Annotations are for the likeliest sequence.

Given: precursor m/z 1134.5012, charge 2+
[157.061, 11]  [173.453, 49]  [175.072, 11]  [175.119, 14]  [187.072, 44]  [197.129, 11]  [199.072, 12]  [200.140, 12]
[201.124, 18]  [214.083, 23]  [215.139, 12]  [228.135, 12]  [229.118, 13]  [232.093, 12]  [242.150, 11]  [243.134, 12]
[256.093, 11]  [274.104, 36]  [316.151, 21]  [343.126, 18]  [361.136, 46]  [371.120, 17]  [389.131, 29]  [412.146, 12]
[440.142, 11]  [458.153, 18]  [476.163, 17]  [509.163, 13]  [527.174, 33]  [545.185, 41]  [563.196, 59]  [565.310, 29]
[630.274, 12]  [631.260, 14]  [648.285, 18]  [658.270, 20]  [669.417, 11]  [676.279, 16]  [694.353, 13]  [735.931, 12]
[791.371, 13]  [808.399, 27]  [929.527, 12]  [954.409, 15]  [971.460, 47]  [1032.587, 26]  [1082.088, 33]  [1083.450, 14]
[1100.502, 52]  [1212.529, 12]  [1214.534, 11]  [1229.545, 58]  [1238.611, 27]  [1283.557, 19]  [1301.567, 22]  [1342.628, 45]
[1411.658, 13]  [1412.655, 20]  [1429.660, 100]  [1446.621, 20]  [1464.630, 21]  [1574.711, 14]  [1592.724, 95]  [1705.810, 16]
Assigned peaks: b2-H2O 157.061, b2 175.072, int GE 187.072, int SL 201.124, b3-H2O 214.083, int LE-CO 215.139, int DI 229.118, b3 232.093, int LE 243.134, int SGE-H2O 256.093, int SGE 274.104, int SDI 316.151, b4-H2O 343.126, b4 361.136, int GESD 389.131, b6-H2O 545.185, b6 563.196, y4 565.310, a7 648.285, b7-H2O 658.270, b7 676.279, y5 694.353, y6-NH3 791.371, y6 808.399, y7 971.460, y8 1100.502, y9-NH3 1212.529, y9 1229.545, y10 1342.628, y11-H2O 1411.658, y11-H2O M+1 1412.655, y11 1429.660, y12-H2O 1574.711, y12 1592.724, y13 1705.810
Call: SSGESDIYSLEEYNERFDK, 0.98
PTMs: none; Calculated mass: 2266.9866 Da; Mass error: +0.5 ppm; Intensity explained: 67%; Backbone bonds with an ion: 13 of 18; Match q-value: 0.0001; From protein: ATPase AAA-type core domain-containing protein (HMPREF0397_1667, D5REN2); Location: 417-435; Species: Fusobacterium nucleatum; Residues whose order the peaks leave open: S5-D6, R16-K19

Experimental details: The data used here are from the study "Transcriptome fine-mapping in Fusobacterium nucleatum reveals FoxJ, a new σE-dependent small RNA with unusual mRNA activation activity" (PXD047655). The sample was prepared from Fusobacterium nucleatum subsp. nucleatum ATCC 23726. Sample conditions: strain: ATCC 23726; material: cells; genome: NZ_CP028109.1. The protease here was trypsin. Fragmentation: HCD; instrument: Orbitrap Fusion.